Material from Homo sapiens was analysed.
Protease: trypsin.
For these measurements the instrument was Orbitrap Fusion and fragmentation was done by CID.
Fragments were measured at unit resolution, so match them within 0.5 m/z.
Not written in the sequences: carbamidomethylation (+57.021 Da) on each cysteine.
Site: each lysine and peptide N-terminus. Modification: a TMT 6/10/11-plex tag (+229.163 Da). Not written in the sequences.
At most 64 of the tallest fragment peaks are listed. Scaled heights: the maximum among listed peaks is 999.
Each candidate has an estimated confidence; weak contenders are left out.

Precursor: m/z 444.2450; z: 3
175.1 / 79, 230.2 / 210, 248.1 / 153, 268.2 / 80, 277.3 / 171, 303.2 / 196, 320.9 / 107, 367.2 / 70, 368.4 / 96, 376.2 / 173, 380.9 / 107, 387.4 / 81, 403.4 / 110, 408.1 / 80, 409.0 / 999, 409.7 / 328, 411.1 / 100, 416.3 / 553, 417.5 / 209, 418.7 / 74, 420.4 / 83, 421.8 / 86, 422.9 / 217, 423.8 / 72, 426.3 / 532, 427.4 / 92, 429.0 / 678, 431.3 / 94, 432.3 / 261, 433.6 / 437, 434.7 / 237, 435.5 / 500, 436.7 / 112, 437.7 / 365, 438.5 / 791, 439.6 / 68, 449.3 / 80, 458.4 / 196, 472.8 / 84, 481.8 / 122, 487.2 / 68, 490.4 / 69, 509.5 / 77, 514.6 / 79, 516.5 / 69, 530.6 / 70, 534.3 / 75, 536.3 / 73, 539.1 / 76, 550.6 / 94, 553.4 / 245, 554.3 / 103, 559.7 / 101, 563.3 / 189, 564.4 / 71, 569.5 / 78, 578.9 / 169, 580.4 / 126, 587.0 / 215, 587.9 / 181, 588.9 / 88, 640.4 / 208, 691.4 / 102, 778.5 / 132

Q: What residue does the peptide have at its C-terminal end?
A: That is arginine (R).

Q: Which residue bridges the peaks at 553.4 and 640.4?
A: The spacing of 87.0 matches serine (S), whose residue mass is 87.0.

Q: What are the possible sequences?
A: WFQSHLQR - near certain, 99%

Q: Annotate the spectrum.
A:
y1	175.1
y4(2+)	277.3
y2	303.2
y5(2+)	320.9
b4-H2O(2+)	380.9
y3 or b1	416.3
p-H2O(3+)	438.5
y7(2+) or b5(2+)	458.4
y4-NH3	536.3
y4	553.4
y4+i	554.3
b2	563.3
b2+i	564.4
b7(2+)	578.9
y5	640.4
b3	691.4
b4	778.5